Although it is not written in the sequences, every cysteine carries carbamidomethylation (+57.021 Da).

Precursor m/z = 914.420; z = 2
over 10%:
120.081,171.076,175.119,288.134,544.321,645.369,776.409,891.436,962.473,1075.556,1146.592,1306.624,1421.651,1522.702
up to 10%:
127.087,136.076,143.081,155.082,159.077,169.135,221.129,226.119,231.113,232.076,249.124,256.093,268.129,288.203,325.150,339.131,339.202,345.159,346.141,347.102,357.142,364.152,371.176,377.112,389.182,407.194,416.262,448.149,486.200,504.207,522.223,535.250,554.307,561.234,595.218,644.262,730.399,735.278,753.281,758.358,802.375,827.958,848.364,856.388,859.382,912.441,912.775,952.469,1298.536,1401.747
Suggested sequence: GTFTDCALAN(deam)MTQQIR
ID confidence: near certain, 99%
PTMs: deamidation on N10 | Chemical formula: C75H122N22O27S2 | Share of listed intensity explained: 83% | Bond coverage: 14 of 15 | From protein: Collagen alpha-2(VI) chain (Col6a2, Q02788) | Protein's organism: Mus musculus
Annotation: imm(F) 120.081, b2 159.077, y1 175.119, TF-CO internal 221.129, TF-H2O internal 231.113, CA internal 232.076, TF internal 249.124, b3-H2O 288.134, y2 288.203, CAL internal 345.159, FTD-H2O internal 346.141, DCA internal 347.102, FTD internal 364.152, TDC internal 377.112, b4-H2O 389.182, b4 407.194, y3 416.262, TDCA internal 448.149, b5-H2O 504.207, b5 522.223, y4 544.321, y5 645.369, b7-H2O 735.278, b7 753.281, y6 776.409, b8-H2O 848.364, y7 891.436, y8 962.473, y9 1075.556, y10 1146.592, y11 1306.624, y12 1421.651, y13 1522.702

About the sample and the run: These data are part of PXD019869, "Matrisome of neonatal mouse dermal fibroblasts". Source species: Mus musculus. The sample: material: extracellular matrix deposited by neonatal dermal fibroblasts; genotype: Spag17 heterozygous; extract: decellularized matrix, urea solubilized, deglycosylated, Lys-C/trypsin digest. For digestion, trypsin was used. Measured on LTQ Orbitrap Velos.